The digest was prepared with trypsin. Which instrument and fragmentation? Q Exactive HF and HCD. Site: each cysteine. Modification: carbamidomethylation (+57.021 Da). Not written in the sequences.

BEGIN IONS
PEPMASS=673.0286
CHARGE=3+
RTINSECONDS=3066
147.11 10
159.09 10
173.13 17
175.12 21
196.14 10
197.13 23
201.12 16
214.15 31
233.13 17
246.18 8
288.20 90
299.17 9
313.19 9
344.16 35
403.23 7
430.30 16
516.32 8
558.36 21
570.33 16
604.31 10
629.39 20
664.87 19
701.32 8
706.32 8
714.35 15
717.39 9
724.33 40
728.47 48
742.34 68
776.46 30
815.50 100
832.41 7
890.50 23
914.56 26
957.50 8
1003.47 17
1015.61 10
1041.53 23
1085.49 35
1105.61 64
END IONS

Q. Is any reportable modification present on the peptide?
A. Negative.

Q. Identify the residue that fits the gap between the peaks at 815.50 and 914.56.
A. A difference of 99.06 is observed; it matches valine (V), residue mass 99.07.

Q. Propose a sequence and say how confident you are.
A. KYDFSTPYTVSGIQALVK [99%]

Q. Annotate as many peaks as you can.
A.
y8	815.50
b6	742.34
y7	728.47
b6-H2O	724.33
b9-H2O	1085.49
y9	914.56
y5	558.36
y4	430.30
a6	714.35
y1	147.11
y10	1015.61
internal IQA	313.19
internal GIQ	299.17
y2	246.18